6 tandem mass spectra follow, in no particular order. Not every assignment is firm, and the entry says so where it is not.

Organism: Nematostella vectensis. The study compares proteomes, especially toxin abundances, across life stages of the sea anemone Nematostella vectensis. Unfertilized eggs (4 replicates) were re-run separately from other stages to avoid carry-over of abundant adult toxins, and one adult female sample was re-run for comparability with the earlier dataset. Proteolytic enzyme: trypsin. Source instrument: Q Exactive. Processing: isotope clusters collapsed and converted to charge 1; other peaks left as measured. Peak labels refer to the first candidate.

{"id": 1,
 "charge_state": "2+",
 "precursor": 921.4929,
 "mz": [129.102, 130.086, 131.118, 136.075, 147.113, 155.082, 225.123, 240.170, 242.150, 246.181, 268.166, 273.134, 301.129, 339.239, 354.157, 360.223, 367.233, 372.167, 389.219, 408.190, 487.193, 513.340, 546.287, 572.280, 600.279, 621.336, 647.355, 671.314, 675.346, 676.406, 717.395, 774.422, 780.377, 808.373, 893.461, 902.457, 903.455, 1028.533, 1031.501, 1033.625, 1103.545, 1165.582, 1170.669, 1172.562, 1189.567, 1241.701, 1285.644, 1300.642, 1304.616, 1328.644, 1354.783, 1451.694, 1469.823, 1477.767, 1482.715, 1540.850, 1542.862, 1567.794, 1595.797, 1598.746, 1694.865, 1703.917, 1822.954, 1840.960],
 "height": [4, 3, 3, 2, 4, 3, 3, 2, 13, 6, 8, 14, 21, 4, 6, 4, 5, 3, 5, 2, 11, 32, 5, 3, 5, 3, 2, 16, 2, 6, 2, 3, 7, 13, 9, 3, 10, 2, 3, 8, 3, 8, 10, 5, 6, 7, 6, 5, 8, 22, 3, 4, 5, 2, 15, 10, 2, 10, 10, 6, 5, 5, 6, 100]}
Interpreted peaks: 147.113 -> y1 +K, 246.181 -> y2 +V, 513.340 -> y5 +PGL, 676.406 -> y6 +Y, 1170.669 -> y10, 1241.701 -> y11 +A, 1354.783 -> y12 +L, 1469.823 -> y13 +D, 1540.850 -> y14 +A, 1703.917 -> y15 +Y, 301.129 -> b2 +HY, 372.167 -> b3 +A, 487.193 -> b4 +D, 600.279 -> b5 +L, 671.314 -> b6 +A, 808.373 -> b7 +H, 1165.582 -> b10 +LPF, 1328.644 -> b11 +Y, 1482.715 -> b13 +PG, 1595.797 -> b14 +L, 1694.865 -> b15 +V, 129.102 -> y1-H2O, 130.086 -> y1-NH3, 354.157 -> b3-H2O, 903.455 -> b8-H2O, 273.134 -> a2, 572.280 -> a5, 780.377 -> a7, 1300.642 -> a11, 155.082 -> int(PG), 268.166 -> int(PGL), 367.233 -> int(PGLV), 408.190 -> int(PFY), 675.346 -> int(PFYPGL), 136.075 -> immonium Y
Peptide call: HYADLAHLPFYPGLVK selected as M+1, 99%
Modified residues: none; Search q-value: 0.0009

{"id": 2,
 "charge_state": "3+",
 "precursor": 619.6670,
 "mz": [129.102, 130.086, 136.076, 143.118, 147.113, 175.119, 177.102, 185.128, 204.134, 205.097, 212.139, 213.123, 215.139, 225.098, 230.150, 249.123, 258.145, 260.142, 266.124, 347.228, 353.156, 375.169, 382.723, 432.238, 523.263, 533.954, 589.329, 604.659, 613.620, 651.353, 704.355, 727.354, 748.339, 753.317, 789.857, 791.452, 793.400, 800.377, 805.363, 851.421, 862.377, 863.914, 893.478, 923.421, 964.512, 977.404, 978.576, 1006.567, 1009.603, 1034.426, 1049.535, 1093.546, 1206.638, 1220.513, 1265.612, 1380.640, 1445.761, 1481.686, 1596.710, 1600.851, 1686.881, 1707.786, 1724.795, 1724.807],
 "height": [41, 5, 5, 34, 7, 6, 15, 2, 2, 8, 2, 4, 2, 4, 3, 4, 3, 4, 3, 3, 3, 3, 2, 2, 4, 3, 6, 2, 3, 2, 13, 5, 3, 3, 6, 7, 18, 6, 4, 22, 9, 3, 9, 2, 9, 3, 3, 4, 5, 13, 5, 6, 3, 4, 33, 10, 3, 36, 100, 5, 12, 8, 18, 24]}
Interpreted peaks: 147.113 -> y1 +K, 347.228 -> y3 +SI, 589.329 -> y5 +NQ, 704.355 -> y6 +D, 851.421 -> y7 +F, 964.512 -> y8 +L, 1093.546 -> y9 +E, 1206.638 -> y10 +L, 533.954 -> y13^3 +HQK, 258.145 -> b2 +[Carbamyl]-LT, 523.263 -> b4 +HQ, 651.353 -> b5 +K, 382.723 -> b6^2 +L, 893.478 -> b7 +E, 1006.567 -> b8 +L, 130.086 -> y1-NH3, 1445.761 -> y12-NH3, 129.102 -> a1, 230.150 -> a2, 978.576 -> a8
Peptide call: [Carbamyl]-LTHQKLELFDNQSIK, 80%

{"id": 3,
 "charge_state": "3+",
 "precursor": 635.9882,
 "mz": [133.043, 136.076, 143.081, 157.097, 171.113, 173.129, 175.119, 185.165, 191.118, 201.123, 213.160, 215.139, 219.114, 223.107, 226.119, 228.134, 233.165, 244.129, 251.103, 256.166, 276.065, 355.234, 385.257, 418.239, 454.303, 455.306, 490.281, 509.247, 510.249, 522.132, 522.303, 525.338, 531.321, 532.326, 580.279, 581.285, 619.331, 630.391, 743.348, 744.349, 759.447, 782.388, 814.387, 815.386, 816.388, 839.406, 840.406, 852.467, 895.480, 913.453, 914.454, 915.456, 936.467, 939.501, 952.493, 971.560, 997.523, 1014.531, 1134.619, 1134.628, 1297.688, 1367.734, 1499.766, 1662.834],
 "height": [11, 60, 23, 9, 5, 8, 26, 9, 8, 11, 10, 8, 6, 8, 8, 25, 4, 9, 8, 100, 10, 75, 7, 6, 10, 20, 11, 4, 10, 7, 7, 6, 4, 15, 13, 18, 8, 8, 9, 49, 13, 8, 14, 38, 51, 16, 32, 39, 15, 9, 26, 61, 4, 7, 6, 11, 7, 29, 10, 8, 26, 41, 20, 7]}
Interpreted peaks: 175.119 -> y1 +R, 418.239 -> y3 +KD, 531.321 -> y4 +L, 630.391 -> y5 +V, 971.560 -> y8 +NNL, 1134.628 -> y9 +Y, 1297.688 -> y10 +Y, 1499.766 -> y12 +MA, 1662.834 -> y13 +Y, 157.097 -> b1 +[Carbamyl]-L, 244.129 -> b2 +S, 226.119 -> b2-H2O, 136.076 -> immonium Y
Peptide call: [Carbamyl]-LSYMAYYNNLVLKDR, 85%
Modified residues: carbamylation on the N-terminus; Error: -1.4 ppm; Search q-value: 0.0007

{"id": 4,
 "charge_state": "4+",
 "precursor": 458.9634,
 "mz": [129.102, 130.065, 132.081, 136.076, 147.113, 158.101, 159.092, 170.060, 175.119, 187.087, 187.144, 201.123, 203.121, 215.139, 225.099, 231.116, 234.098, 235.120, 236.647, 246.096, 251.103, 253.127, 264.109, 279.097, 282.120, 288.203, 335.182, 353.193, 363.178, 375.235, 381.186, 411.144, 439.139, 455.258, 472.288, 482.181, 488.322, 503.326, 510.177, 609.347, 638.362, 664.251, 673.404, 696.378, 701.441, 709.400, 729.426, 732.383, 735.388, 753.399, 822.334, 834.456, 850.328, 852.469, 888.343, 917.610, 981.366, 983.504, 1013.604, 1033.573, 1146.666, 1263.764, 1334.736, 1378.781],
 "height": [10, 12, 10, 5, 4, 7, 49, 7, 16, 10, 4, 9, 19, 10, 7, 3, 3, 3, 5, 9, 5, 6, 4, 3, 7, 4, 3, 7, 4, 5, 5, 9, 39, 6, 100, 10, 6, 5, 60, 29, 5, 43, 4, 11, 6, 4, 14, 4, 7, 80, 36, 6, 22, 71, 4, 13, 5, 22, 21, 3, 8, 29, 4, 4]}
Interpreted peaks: 175.119 -> y1 +R, 288.203 -> y2 +L, 375.235 -> y3 +S, 472.288 -> y4 +P, 236.647 -> y4^2, 609.347 -> y5 +H, 696.378 -> y6 +S, 753.399 -> y7 +G, 852.469 -> y8 +V, 983.504 -> y9 +M, 439.139 -> b4, 510.177 -> b5 +A, 664.251 -> b7 +PG, 850.328 -> b8 +W, 981.366 -> b9 +M, 455.258 -> y4-NH3, 735.388 -> y7-H2O, 834.456 -> y8-H2O, 482.181 -> b9-H2O^2, 411.144 -> a4, 822.334 -> a8, 201.123 -> int(SL), 203.121 -> int(MV-CO), 225.099 -> int(SH), 231.116 -> int(MV), 235.120 -> int(HP), 264.109 -> int(GSH-H2O), 282.120 -> int(GSH), 363.178 -> int(HAPG), 381.186 -> int(VGSH), 159.092 -> immonium W
Peptide call: C[Pyro-carbamidomethyl]GTHAPGWMVGSHPSLR, 70%

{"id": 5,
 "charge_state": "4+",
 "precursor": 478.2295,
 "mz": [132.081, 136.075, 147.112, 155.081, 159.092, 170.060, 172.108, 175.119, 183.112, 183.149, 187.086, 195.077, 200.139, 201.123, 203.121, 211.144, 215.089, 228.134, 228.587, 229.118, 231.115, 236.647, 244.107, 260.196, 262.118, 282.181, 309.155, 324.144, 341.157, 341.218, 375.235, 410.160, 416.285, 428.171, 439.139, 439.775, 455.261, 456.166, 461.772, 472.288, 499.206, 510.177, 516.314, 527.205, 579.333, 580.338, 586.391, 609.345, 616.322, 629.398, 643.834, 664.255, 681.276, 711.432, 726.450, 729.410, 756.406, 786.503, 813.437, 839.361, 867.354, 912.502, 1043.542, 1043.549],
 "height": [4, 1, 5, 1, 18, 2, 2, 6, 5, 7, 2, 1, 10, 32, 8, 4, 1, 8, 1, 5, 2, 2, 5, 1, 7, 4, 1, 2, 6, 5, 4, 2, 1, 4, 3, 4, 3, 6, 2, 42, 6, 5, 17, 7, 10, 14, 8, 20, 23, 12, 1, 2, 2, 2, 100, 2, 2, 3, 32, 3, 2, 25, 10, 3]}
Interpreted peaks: 175.119 -> y1 +R, 375.235 -> y3 +SL, 472.288 -> y4 +P, 236.647 -> y4^2, 609.345 -> y5 +H, 813.437 -> y7 +GF, 912.502 -> y8 +V, 1043.542 -> y9 +M, 456.166 -> b4, 228.587 -> b4^2, 527.205 -> b5 +A, 681.276 -> b7 +PG, 867.354 -> b8 +W, 455.261 -> y4-NH3, 228.134 -> y4-NH3^2, 428.171 -> a4, 499.206 -> a5, 839.361 -> a8, 159.092 -> immonium W
Peptide call: C[Carbamidomethyl]GTHAPGWMVGFHPSLR, 75%

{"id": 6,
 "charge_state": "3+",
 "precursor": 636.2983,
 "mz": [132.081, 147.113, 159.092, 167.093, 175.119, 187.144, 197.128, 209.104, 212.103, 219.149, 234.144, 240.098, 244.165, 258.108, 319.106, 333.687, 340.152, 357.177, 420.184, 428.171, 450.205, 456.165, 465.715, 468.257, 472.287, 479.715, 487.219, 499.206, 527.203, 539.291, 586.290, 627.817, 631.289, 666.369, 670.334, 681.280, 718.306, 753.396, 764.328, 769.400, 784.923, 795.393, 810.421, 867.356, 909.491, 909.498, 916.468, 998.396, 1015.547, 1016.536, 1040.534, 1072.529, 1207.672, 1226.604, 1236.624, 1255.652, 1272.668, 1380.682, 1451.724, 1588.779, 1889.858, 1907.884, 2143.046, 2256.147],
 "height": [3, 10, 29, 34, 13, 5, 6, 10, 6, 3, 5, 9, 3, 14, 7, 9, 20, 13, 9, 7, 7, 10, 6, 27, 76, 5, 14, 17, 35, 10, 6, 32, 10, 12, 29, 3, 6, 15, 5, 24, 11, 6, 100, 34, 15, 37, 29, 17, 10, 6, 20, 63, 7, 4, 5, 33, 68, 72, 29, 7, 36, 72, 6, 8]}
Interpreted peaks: 175.119 -> y1 +R, 472.287 -> y4 +PSL, 666.369 -> y5 +H[Carbamidomethyl], 333.687 -> y5^2, 753.396 -> y6 +S, 810.421 -> y7 +G, 909.491 -> y8 +V, 1040.534 -> y9 +M, 1226.604 -> y10 +W, 1380.682 -> y12 +PG, 1451.724 -> y13 +A, 1588.779 -> y14 +H, 319.106 -> b3 +C[Carbamidomethyl]GT, 456.165 -> b4 +H, 527.203 -> b5 +A, 681.280 -> b7 +PG, 867.356 -> b8 +W, 998.396 -> b9 +M, 718.306 -> b13^2, 428.171 -> a4, 499.206 -> a5, 209.104 -> int(HA), 159.092 -> immonium W
Peptide call: C[Carbamidomethyl]GTHAPGWMVGSH[Carbamidomethyl]PSLR, 90%
Modified residues: carbamidomethylation on C1 and carbamidomethylation on H13; Error: +0.2 ppm; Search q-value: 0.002